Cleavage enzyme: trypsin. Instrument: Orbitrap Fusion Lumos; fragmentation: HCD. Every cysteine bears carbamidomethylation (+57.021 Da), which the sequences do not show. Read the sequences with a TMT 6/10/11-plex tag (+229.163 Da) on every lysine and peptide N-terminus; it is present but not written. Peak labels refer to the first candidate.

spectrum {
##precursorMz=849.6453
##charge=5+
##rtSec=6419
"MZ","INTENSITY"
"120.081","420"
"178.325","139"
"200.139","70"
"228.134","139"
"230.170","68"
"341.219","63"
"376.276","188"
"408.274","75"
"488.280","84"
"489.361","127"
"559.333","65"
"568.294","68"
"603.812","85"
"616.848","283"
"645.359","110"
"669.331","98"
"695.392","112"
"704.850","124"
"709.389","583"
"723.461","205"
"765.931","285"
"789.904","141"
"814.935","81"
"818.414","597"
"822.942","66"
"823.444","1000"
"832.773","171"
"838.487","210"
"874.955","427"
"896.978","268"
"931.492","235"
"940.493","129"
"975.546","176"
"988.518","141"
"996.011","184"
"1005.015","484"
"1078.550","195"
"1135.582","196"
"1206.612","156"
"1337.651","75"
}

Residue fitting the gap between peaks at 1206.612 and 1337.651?
The match is methionine (M): gap 131.039, residue mass 131.040.

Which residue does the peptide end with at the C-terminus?
The residue is lysine (K).

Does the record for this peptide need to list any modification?
Nope.

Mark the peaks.
y1 = 376.276; y2 = 489.361; y4 = 723.461; y5 = 838.487; y6 = 975.546; y6²⁺ = 488.280; y7 = 1135.582; y7²⁺ = 568.294; y8 = 1206.612; y8²⁺ = 603.812; y9 = 1337.651; y9²⁺ = 669.331; y10²⁺ = 704.850; y12²⁺ = 789.904; y13²⁺ = 818.414; y14²⁺ = 874.955; y15²⁺ = 931.492; y16²⁺ = 988.518; b3²⁺ = 408.274; b6²⁺ = 559.333; b7²⁺ = 616.848; b8²⁺ = 645.359; b9²⁺ = 709.389; b10²⁺ = 765.931; b11²⁺ = 823.444; b12²⁺ = 896.978; b13²⁺ = 940.493; b14²⁺ = 1005.015; b15²⁺ = 1078.550; b11-NH3²⁺ = 814.935; b14-H2O²⁺ = 996.011; LN-CO internal = 200.139; LN internal = 228.134; LNL internal = 341.219; imm(F) = 120.081; intact tag = 230.170

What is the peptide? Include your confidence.
KLDTNSDGQLDFSEFLNLIGGLAMACHDSFLK
Reliability: confident

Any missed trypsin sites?
Yes, 1: after K1.